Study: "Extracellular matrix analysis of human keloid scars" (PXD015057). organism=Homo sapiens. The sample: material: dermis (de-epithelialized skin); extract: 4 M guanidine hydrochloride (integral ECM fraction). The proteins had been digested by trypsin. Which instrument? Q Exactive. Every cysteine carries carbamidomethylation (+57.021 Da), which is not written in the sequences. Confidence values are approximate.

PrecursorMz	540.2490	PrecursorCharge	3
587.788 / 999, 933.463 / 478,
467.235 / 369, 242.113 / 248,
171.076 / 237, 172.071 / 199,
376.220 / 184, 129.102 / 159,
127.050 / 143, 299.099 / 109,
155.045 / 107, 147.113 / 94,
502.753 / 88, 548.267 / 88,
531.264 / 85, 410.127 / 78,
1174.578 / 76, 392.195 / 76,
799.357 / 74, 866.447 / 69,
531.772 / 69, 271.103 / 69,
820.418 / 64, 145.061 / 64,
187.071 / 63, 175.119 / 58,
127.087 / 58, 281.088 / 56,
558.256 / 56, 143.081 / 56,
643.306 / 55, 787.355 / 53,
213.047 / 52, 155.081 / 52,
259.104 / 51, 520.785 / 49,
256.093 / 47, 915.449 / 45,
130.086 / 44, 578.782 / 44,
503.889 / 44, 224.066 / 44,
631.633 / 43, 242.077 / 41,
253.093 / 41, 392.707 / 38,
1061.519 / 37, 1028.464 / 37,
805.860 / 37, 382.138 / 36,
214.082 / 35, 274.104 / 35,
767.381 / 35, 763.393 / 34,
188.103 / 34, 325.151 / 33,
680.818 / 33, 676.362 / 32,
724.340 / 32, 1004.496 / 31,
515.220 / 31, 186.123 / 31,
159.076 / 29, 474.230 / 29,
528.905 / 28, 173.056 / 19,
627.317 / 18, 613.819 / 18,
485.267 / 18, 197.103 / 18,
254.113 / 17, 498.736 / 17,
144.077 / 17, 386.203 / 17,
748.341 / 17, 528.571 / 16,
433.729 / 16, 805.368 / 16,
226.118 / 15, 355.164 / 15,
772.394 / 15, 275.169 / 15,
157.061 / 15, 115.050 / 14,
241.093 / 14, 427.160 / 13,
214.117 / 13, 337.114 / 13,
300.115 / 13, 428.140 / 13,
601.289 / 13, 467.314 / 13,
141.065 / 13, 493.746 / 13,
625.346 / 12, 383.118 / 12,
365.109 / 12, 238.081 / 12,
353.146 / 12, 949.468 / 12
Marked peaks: 147.113 = y1 +K; 275.169 = y3 +GA; 376.220 = y4 +T; 548.267 = y6 +GD; 676.362 = y7 +K; 763.393 = y8 +S; 820.418 = y9 +G; 933.463 = y10 +P(ox); 467.235 = y10^2+; 1004.496 = y11 +A; 502.753 = y11^2+; 1061.519 = y12 +G; 531.264 = y12^2+; 1174.578 = y13 +P(ox); 587.788 = y13^2+; 680.818 = y15^2+ +GE; 724.340 = y16^2+ +S; 172.071 = b2 +GN; 259.104 = b3 +S; 129.102 = y1-18; 130.086 = y1-17; 915.449 = y10-18; 493.746 = y11-18^2+; 578.782 = y13-18^2+; 643.306 = y14-18^2+; 155.045 = b2-17; 241.093 = b3-18; 242.077 = b3-17; 299.099 = b4-17; 427.160 = b5-18; 428.140 = b5-17; 144.077 = a2; 127.050 = int(SG-18); 141.065 = int(TG-18); 143.081 = int(P(ox)G-28); 145.061 = int(SG); 159.076 = int(TG); 171.076 = int(P(ox)G); 173.056 = int(GD); 186.123 = int(KG); 187.071 = int(GE); 242.113 = int(P(ox)GA); 256.093 = int(SGE-18); 274.104 = int(SGE); 355.164 = int(P(ox)GAP(ox)); 386.203 = int(P(ox)GSK)
Proposed peptide: GNSGEP(ox)GAP(ox)GSKGDTGAK [90%]
Elemental formula: C63H103N21O29 | Error: +1.3 ppm | Intensity explained: 72% | Backbone bonds with an ion: 13 of 17 | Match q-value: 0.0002 | Protein: Collagen alpha-1(I) chain (COL1A1, P02452) | Precursor neutral mass: 1617.725 Da